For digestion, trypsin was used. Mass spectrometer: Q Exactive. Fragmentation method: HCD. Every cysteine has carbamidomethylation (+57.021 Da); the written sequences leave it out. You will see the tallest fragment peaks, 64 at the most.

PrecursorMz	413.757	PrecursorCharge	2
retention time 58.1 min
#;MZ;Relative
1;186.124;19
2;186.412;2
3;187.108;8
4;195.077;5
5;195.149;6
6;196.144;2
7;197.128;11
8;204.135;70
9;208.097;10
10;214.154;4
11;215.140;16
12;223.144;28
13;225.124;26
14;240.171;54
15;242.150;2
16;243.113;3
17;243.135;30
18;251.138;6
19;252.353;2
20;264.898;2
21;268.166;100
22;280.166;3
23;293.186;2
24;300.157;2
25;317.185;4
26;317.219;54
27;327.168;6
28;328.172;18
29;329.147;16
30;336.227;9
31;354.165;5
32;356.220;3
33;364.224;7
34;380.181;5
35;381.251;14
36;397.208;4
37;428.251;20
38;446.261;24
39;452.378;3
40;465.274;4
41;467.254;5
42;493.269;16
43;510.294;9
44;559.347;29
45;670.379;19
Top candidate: LPIGEIGK, tentative, 45% or LPGIEIGK, speculative, 35% or none of these, speculative, 20%
Precursor neutral mass: 825.499 Da
Fragment assignments for the leading candidate:
268.166,PIG internal
204.135,y2
317.219,y3
446.261,y4
428.251,y4-H2O
186.124,y2-H2O
381.251,b4
510.294,b5
187.108,y2-NH3
397.208,PIGE internal
300.157,IGE internal